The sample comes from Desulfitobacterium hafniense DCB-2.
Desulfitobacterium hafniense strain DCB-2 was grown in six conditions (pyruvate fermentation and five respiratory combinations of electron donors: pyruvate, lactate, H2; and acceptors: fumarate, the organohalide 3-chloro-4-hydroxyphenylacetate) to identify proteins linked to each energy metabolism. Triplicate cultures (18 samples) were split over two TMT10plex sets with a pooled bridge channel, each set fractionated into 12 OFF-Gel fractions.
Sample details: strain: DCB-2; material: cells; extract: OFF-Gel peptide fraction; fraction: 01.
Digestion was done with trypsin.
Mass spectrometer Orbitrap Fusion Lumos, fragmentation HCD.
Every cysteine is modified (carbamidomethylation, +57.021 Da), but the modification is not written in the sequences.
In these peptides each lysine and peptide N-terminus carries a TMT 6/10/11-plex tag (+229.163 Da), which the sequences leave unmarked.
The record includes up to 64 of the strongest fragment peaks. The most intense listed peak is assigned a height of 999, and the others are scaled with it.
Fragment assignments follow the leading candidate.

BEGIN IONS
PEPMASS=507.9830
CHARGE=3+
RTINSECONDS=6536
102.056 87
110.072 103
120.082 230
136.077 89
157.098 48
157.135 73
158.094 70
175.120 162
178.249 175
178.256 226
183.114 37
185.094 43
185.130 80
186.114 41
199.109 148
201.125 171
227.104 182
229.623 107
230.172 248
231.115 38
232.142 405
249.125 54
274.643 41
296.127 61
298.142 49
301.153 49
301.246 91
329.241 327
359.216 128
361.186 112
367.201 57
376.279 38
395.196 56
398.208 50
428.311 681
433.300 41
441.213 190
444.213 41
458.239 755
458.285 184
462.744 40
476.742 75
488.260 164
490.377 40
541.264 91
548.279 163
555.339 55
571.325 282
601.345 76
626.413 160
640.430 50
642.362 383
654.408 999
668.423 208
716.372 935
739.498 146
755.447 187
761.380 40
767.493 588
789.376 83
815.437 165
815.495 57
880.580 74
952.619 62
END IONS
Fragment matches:
  175.120 y1 +R
  232.142 y2 +G
  361.186 y3 +E
  458.239 y4 +P
  229.623 y4(2+)
  571.325 y5 +L
  642.362 y6 +A
  755.447 y7 +L
  329.241 b1 +V
  428.311 b2 +V
  654.408 b4 +PE
  767.493 b5 +I
  880.580 b6 +L
  158.094 y1-NH3
  441.213 y4-NH3
  301.246 a1
  626.413 a4
  739.498 a5
  157.135 int(LA-CO)
  185.130 int(LA)
  199.109 int(PE-CO)
  227.104 int(PE)
  102.056 immonium E
  230.172 intact tag
Proposed peptide: VVPEILALPEGR
Estimated confidence: 99%
Alternative assignments: none close
Elemental formula: C67[13C]4H121N16[15N]O19
Calculated mass: 1520.9129 Da
Error: +9.4 ppm
Matched intensity: 60%
Organism: Desulfitobacterium hafniense
Precursor neutral mass: 1520.927 Da